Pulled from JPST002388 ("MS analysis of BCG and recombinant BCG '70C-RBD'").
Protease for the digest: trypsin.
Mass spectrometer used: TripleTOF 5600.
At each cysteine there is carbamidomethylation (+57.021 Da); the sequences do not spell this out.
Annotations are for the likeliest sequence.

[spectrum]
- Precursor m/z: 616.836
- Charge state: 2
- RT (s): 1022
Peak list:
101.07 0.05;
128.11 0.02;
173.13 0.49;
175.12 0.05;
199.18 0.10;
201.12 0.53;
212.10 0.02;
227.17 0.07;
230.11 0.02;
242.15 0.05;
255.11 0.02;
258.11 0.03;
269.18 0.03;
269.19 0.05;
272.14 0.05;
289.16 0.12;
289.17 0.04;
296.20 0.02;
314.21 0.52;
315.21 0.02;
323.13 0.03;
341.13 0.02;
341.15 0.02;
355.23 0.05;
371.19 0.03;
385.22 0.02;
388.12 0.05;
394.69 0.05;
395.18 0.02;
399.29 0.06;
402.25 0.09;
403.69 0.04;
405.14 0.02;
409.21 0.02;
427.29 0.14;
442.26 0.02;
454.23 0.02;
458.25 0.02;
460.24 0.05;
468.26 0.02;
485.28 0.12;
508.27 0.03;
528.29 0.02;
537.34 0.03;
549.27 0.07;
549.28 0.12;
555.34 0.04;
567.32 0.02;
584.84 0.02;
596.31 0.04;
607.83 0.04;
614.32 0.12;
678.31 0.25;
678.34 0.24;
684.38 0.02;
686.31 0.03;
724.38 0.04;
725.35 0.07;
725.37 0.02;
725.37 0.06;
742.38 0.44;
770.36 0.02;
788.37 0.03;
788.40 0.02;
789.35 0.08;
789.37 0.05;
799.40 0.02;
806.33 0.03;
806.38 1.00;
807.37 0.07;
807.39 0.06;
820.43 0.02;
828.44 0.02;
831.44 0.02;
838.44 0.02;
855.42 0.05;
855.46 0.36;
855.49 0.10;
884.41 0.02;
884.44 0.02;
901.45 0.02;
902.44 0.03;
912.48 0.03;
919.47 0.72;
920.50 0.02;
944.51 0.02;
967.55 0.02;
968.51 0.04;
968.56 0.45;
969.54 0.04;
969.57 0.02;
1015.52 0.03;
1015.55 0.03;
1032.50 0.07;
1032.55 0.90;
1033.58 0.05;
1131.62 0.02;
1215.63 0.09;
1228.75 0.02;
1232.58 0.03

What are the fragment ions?
175.12: y1 | 289.16: y2 | 402.25: y3 | 549.28: y4 | 806.38: y6 | 403.69: y6++ | 919.47: y7 | 460.24: y7++ | 1032.55: y8 | 1131.62: y9 | 201.12: b2 | 314.21: b3 | 427.29: b4 | 555.34: b5 | 831.44: b7 | 944.51: b8 | 272.14: y2-NH3 | 385.22: y3-NH3 | 485.28: y4-CH4SO | 614.32: y5-CH4SO | 742.38: y6-CH4SO | 788.37: y6-H2O | 789.35: y6-NH3 | 394.69: y6-H2O++ | 395.18: y6-NH3++ | 901.45: y7-H2O | 902.44: y7-NH3 | 968.56: y8-CH4SO | 1015.52: y8-NH3 | 508.27: y8-NH3++ | 296.20: b3-H2O | 537.34: b5-H2O | 173.13: a2 | 399.29: a4 | 584.84: parent-CH4SO++ | 607.83: parent-H2O++ | 230.11: internal QE-CO | 242.15: internal IQ | 258.11: internal QE | 355.23: internal LIQ | 371.19: internal IQE | 405.14: internal QEM(+15.99)

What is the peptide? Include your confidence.
1. TVLIQEM(+15.99)INR: 99%